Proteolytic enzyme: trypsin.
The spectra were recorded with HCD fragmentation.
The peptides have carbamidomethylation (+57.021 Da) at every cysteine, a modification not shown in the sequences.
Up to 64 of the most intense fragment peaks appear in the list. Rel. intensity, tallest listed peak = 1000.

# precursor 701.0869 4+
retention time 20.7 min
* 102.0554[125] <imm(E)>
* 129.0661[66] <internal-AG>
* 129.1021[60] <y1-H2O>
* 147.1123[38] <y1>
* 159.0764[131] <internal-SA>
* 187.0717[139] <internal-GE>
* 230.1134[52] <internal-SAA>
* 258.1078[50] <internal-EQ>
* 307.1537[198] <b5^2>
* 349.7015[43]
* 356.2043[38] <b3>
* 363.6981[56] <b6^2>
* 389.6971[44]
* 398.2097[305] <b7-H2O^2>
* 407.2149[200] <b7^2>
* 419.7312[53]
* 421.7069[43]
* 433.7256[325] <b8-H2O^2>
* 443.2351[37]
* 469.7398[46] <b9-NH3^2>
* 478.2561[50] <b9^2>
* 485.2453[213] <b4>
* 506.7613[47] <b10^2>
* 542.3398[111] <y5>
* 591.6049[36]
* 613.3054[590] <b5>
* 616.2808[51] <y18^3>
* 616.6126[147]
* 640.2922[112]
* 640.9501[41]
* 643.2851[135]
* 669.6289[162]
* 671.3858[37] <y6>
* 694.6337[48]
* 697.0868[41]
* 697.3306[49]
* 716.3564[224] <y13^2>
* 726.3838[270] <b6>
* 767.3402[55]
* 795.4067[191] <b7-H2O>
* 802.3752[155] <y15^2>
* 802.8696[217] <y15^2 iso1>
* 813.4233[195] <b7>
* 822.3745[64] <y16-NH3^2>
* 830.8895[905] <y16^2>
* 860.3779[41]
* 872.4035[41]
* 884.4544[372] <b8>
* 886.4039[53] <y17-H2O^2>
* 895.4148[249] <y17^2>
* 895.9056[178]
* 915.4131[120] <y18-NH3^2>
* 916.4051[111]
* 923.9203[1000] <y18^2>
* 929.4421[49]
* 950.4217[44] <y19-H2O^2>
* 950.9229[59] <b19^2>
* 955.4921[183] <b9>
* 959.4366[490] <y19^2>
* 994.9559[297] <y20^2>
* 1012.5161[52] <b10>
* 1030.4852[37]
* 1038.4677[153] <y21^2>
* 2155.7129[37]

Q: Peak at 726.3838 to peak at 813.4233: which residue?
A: The separation is 87.0395, consistent with serine (S) at residue mass 87.0320.

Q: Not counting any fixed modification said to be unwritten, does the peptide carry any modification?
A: Nope.

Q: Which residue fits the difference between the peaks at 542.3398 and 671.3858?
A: With a residue mass of 129.0426, glutamate (E) matches the gap of 129.0460.

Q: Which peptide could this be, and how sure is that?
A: RQAEQLSAAGEGGDAGRMDTEEARPAK (99%)

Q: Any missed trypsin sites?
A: Yes, 2; the enzyme did not cut after R1 and R17.

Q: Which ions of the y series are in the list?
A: y1, y5, y6, y13, y15, y16, y17, y18, y19, y20 and y21.